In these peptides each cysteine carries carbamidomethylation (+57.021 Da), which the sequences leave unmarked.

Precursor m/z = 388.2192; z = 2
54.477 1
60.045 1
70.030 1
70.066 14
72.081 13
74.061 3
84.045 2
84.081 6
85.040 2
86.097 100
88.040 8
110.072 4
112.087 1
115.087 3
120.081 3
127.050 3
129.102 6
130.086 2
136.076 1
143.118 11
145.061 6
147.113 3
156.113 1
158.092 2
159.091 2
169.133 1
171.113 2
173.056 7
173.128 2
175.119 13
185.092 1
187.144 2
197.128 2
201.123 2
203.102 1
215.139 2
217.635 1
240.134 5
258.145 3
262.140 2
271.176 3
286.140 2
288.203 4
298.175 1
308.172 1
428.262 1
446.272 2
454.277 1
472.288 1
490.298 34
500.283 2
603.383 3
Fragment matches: 175.119 [y1], 288.203 [y2], 490.298 [y4], 603.383 [y5], 173.056 [b2], 286.140 [b3], 158.092 [y1-NH3], 271.176 [y2-NH3], 472.288 [y4-H2O], 88.040 [a1], 145.061 [a2], 258.145 [a3], 143.118 [GL-CO internal], 171.113 [GL internal], 185.092 [TT-H2O internal], 187.144 [LT-CO internal], 197.128 [LT-H2O internal], 203.102 [TT internal], 215.139 [LT internal], 74.061 [imm T], 86.097 [imm L/I], 112.087 [imm R-NH3]
Rank 1: DGLTTLR (0.80); else other (0.20)
Measured neutral mass: 774.424 Da

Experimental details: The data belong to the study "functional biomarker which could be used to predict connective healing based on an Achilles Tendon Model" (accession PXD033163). Sample: Homo sapiens. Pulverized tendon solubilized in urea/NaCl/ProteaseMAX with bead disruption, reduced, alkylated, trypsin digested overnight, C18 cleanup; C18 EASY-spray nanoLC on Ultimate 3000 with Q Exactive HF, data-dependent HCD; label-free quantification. Experimental condition: material: Achilles tendon biopsy; clinical group: acute Achilles tendon rupture; method: C18 nanoLC, Q Exactive HF, data-dependent HCD. The digestion used trypsin. Fragmentation by HCD.